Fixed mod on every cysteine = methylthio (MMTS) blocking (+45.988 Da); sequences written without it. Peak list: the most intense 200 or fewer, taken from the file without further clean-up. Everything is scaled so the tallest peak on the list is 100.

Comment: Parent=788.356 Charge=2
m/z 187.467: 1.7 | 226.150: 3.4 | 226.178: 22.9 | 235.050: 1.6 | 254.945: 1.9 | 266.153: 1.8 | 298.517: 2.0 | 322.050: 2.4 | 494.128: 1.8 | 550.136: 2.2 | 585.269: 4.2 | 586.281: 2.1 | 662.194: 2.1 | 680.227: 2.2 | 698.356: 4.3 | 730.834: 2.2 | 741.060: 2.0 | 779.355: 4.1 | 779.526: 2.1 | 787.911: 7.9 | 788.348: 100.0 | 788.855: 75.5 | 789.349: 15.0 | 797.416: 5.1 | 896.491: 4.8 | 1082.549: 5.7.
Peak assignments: 585.269 -> y5 | 698.356 -> y6 | 797.416 -> y7 | 896.491 -> y8 | 1082.549 -> y9 | 730.834 -> y13^2+ | 322.050 -> b3 | 494.128 -> b5 | 680.227 -> b6 | 662.194 -> b6-H2O | 779.355 -> p-H2O^2+ | 788.348 -> p^2+ | 788.855 -> p^2+ iso1
Candidate: DCGATWVVLGHSER
Estimated confidence: 0.99
Formula: C66H102N20O21S2; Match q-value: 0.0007; Measured neutral mass: 1574.697 Da; Residues whose order the peaks leave open: C2-G3, A4-T5, G10-R14

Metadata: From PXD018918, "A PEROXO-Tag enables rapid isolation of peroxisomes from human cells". The analysed material came from Homo sapiens. Sample conditions: strain: HEK293T; material: whole-cell lysate; extract: none (whole-cell digest); pool: Control-PEROXO and HA-PEROXO cells combined, high pH fractionated. Digestion was done with trypsin. The spectra were recorded on Q Exactive HF-X.